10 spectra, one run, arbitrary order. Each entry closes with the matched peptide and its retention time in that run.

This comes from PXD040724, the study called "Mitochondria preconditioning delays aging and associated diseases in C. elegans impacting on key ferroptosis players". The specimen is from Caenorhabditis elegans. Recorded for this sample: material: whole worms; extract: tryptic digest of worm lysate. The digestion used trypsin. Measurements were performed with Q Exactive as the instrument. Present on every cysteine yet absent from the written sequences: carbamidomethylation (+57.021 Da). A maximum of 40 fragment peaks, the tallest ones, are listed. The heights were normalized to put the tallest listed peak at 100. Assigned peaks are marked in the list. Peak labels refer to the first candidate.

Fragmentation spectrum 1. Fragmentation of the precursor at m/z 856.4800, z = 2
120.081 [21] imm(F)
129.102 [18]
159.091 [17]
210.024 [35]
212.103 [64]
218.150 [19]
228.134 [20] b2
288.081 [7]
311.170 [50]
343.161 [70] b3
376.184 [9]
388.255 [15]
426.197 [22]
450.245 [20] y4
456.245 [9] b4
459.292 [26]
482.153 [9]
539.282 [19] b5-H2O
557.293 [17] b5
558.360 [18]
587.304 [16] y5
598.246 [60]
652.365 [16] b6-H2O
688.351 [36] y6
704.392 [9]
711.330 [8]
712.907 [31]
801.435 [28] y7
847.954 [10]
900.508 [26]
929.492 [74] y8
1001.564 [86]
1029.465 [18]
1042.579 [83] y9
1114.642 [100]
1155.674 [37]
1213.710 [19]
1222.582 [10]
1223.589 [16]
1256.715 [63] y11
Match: LNDLTIIQITHGFAR, probability 99%
Probable second peptide in the scan: DGDPNVLTNEVVAGIAK/2 at m/z 856.45, with 218.15 is y2 | 288.08 is b3 | 388.26 is y4 | 459.29 is y5 | 558.36 is y6 | 598.25 is b6 | 711.33 is b7 | 900.51 is y9 | 1001.56 is y10 | 1114.64 is y11 | 1213.71 is y12
Eluted at 124.0 min

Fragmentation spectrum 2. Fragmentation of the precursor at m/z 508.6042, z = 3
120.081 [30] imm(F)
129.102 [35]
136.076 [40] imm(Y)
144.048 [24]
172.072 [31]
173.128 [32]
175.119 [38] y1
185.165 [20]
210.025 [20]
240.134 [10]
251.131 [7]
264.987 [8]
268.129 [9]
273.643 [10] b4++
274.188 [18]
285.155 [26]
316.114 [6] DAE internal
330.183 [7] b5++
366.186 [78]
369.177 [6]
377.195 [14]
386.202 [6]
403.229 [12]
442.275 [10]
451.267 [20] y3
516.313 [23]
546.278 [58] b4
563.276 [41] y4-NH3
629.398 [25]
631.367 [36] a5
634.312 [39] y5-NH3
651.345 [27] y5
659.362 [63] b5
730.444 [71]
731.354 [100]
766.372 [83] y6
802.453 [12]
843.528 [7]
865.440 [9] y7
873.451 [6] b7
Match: RQFNLVDAEYLR, probability 99%
Eluted at 90.4 min

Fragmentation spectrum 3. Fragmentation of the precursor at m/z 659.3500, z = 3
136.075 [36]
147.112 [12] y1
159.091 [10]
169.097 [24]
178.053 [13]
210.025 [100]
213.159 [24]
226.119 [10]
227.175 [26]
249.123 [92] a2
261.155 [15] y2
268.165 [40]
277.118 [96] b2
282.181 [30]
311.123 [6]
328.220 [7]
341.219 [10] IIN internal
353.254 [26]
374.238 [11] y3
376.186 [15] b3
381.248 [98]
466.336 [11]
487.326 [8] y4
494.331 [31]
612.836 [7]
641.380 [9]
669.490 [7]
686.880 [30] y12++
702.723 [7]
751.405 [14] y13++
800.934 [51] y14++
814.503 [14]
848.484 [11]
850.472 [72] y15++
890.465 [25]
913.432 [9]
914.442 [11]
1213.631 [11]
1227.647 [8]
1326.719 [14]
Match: FEVVEPARDDFLAIINK, probability 90%
Eluted at 137.8 min

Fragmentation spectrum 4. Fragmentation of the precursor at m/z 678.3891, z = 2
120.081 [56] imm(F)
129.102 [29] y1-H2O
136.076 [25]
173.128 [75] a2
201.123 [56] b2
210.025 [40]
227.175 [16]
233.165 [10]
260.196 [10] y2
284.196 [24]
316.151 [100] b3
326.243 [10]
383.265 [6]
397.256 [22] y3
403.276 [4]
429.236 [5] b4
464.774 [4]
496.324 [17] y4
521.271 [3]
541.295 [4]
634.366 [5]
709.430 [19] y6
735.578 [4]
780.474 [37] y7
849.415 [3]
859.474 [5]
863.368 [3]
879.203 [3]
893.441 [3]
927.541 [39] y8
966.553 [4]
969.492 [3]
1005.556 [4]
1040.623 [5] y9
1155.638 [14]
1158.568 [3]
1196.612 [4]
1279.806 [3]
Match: SLDLFANVVHIK, probability 99%
Eluted at 119.5 min

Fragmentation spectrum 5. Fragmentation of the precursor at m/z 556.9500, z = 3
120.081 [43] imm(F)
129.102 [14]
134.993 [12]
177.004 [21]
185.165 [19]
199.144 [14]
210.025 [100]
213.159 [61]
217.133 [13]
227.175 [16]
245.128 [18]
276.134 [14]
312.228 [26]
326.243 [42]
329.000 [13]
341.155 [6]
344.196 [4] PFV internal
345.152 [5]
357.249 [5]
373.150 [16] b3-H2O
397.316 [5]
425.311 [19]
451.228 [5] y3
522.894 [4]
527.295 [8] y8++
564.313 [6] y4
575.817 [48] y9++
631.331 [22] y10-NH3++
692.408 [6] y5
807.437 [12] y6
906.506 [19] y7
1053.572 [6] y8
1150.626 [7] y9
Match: ENFQPFVDKLFER, probability 99%
Eluted at 129.4 min

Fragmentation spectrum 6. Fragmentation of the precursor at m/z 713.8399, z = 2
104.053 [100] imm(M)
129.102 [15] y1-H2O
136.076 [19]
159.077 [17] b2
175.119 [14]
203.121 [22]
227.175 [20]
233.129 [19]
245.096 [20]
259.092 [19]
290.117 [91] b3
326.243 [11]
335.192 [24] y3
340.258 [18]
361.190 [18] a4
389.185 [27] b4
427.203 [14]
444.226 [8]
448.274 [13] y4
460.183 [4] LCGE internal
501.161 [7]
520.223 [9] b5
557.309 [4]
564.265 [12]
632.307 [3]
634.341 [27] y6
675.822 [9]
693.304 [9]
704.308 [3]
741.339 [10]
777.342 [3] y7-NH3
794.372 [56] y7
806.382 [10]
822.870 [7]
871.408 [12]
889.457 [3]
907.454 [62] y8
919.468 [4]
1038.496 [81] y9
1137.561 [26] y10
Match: TGMVMLCGEITSK, probability 99%
Eluted at 91.0 min

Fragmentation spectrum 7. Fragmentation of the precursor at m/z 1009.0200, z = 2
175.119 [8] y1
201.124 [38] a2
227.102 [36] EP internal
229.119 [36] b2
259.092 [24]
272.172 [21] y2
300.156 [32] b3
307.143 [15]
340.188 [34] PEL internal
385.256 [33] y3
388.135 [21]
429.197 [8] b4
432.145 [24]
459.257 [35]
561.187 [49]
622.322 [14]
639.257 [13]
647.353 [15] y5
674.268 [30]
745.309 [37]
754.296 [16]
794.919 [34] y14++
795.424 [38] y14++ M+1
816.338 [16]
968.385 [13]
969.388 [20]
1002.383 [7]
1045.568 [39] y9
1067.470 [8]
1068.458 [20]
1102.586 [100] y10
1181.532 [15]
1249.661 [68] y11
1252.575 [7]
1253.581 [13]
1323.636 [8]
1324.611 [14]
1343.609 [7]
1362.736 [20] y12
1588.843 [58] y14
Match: DLAEPELFGPTSLFDLPR, probability 99%
Eluted at 189.8 min

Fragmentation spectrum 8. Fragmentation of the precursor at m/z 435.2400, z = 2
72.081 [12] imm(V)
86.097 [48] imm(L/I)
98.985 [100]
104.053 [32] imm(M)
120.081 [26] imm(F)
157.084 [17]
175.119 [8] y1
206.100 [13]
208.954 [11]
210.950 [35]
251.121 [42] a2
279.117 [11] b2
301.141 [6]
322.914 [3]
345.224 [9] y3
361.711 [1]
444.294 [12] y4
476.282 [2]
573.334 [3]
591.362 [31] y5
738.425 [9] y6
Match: MFFVGLR, probability 99%
Eluted at 107.9 min

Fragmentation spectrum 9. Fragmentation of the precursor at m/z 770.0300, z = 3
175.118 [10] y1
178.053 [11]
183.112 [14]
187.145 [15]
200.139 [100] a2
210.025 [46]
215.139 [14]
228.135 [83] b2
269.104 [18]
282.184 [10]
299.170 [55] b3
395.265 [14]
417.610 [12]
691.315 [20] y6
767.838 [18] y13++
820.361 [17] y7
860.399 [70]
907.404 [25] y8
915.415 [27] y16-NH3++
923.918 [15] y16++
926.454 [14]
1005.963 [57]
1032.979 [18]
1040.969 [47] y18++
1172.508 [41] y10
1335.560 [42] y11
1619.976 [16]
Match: NLAYQALAQYHQSEVCGEAR, probability 99%
Eluted at 86.2 min

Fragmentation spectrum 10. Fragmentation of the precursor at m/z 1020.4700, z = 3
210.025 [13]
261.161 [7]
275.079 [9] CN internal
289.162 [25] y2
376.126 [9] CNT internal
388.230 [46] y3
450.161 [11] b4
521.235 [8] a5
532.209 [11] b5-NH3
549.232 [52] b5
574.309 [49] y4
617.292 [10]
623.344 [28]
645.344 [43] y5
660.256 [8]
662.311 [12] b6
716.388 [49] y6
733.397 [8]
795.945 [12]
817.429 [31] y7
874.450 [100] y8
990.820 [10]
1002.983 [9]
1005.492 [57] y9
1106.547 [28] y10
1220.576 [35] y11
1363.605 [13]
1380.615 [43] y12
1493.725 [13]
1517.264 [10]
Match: DGYNVIVYNGNEDLICNTMGTAAWVNR, probability 99%
Eluted at 162.9 min